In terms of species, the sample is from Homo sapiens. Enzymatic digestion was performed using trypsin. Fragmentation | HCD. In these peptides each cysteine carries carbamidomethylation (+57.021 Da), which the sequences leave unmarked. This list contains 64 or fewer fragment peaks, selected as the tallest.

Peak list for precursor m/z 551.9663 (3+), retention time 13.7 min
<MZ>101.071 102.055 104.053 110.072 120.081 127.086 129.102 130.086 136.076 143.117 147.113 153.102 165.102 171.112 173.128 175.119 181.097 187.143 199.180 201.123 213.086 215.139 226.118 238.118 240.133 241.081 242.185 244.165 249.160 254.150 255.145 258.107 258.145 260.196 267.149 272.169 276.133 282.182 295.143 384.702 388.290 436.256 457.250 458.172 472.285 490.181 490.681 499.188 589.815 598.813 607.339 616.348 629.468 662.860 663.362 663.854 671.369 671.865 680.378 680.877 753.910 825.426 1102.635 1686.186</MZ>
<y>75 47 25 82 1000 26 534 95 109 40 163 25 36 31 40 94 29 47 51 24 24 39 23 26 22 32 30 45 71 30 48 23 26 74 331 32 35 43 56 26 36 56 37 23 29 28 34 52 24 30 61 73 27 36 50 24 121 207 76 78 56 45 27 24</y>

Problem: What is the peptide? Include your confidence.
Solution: {"FFQEENTEKLKLK": "99%"}

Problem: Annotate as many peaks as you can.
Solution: 101.071 is immonium Q; 102.055 is immonium E; 120.081 is immonium F; 129.102 is y1-H2O; 130.086 is y1-NH3; 147.113 is y1; 240.133 is int. EK-H2O; 242.185 is y2-H2O; 258.107 is int. QE; 258.145 is int. EK; 260.196 is y2; 267.149 is a2; 276.133 is int. FQ; 295.143 is b2; 388.290 is y3; 607.339 is y10-H2O++; 616.348 is y10++; 629.468 is y5; 671.369 is y11-H2O++; 671.865 is y11-NH3++; 680.378 is y11++; 680.877 is y11++ 13C; 753.910 is y12++; 1102.635 is y9

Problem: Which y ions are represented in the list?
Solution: y1, y2, y3, y5, y9, y10, y11 and y12.

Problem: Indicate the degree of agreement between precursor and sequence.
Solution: Error in ppm: -0.2 (calculated m/z 551.9664).

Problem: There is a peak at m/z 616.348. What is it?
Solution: m/z 616.348 is due to y10++, that is, the last 10 residues (EENTEKLKLK), charge 2+.